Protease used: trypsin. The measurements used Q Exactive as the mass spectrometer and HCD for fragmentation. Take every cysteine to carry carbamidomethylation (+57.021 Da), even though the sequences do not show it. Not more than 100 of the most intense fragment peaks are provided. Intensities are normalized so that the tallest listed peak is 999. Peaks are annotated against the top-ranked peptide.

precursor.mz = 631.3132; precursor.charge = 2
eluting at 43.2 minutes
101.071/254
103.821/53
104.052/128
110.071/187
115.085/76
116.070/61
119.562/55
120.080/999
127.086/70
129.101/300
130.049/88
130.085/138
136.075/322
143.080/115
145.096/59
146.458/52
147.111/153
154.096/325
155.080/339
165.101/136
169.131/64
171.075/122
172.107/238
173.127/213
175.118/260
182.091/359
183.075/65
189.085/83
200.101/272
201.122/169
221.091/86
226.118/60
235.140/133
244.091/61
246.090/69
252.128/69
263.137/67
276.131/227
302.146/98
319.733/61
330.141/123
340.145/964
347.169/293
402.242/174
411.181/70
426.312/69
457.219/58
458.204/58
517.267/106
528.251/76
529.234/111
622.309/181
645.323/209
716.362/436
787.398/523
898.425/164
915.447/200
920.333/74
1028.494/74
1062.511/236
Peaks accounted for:
  101.071 a1+
  115.085 int(AA-CO)
  120.080 imm(F)
  143.080 int(AA)
  172.107 a2+
  175.118 y1+
  182.091 b2-H2O+
  183.075 b2-NH3+
  200.101 b2+
  244.091 int(QD)
  276.131 int(FQ)
  330.141 b3-NH3+
  347.169 b3+
  402.242 y3+
  457.219 b4-H2O+
  458.204 b4-NH3+
  517.267 y4+
  528.251 b5-H2O+
  529.234 b5-NH3+
  622.309 p-H2O++
  645.323 y5+
  716.362 y6+
  787.398 y7+
  898.425 y8-NH3+
  915.447 y8+
  1062.511 y9+
Sequence: QAFQAAQDNLR (very high)
Elemental formula: C53H84N18O18
Precursor error: -7.3 ppm
Bonds covered: 8 of 10
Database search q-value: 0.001
Precursor neutral mass: 1260.612 Da
Residues whose order the peaks leave open: Q1-A2, N9-L10